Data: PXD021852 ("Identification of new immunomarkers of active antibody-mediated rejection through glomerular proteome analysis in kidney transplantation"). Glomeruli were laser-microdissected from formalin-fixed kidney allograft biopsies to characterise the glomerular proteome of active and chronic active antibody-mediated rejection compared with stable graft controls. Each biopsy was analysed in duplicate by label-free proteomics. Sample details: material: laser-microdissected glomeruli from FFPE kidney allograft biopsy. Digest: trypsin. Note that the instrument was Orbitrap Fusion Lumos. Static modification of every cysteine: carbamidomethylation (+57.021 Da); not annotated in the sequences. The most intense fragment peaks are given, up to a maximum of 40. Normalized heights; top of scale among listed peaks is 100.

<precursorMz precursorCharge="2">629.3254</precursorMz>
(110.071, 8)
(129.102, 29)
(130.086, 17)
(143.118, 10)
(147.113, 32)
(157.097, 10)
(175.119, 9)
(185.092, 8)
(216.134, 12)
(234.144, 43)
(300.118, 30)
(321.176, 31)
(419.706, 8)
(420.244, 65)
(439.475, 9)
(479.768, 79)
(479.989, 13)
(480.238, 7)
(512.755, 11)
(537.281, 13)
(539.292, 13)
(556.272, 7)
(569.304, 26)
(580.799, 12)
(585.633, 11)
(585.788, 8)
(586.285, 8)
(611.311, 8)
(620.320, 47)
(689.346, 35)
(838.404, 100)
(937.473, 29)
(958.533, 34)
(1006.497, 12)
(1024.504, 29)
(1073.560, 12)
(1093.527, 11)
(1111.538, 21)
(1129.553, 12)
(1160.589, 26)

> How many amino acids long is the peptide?
Its length is 12 residues.

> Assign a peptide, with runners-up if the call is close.
PSDLRPGDVSSK
Match probability: 99%
Competing matches: none in contention

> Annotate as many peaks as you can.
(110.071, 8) ?
(129.102, 29) y1-H2O
(130.086, 17) y1-NH3
(143.118, 10) ?
(147.113, 32) y1
(157.097, 10) a2
(175.119, 9) ?
(185.092, 8) b2
(216.134, 12) y2-H2O
(234.144, 43) y2
(300.118, 30) b3
(321.176, 31) y3
(419.706, 8) b8 2+
(420.244, 65) y4
(439.475, 9) ?
(479.768, 79) y9 2+
(479.989, 13) ?
(480.238, 7) ?
(512.755, 11) b10 2+
(537.281, 13) y10 2+
(539.292, 13) ?
(556.272, 7) b11 2+
(569.304, 26) b5
(580.799, 12) y11 2+
(585.633, 11) ?
(585.788, 8) ?
(586.285, 8) ?
(611.311, 8) ?
(620.320, 47) precursor-H2O 2+
(689.346, 35) y7
(838.404, 100) b8
(937.473, 29) b9
(958.533, 34) y9
(1006.497, 12) b10-H2O
(1024.504, 29) b10
(1073.560, 12) y10
(1093.527, 11) b11-H2O
(1111.538, 21) b11
(1129.553, 12) ?
(1160.589, 26) y11